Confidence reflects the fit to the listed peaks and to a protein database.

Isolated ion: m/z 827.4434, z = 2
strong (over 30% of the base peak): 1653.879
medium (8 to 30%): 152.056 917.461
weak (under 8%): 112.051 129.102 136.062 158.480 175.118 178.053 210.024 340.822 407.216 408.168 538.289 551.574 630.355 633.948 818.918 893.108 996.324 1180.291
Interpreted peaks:
- 175.118: y(1) +R
- 630.355: y(6)
- 917.461: y(9) +GET
- 538.289: b(5)
- 818.918: parent-17(2+)
- 1653.879: parent
Matches:
1) (-17.03)-QLALEAKGETPSAVTR, 90%
Modifications: cyclisation to pyroglutamate on the N-terminus
Molecular formula: C71H120N20O25
Theoretical neutral mass: 1652.8733 Da
Mass error: -0.7 ppm
Bond coverage: 4 of 15
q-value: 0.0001
Source protein: Chemotaxis protein CheA (cheA, P07363)
Protein positions: 125-140
Observed mass: 1652.872 Da
Order not shown by the fragments: Q1-E5, A6-K7, G8-T10, P11-T15

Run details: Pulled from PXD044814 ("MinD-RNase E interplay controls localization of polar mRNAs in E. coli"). Species of origin: Escherichia coli. Sample conditions: strain: chi1488 (minicell-producing); material: minicells (cell poles); extract: anti-GFP pull-down of MS2-GFP-bound RNA, on-bead tryptic digest. The enzyme used for digestion was trypsin. Recorded on Q Exactive Plus. Note that fragments of known charge are reported as if singly charged.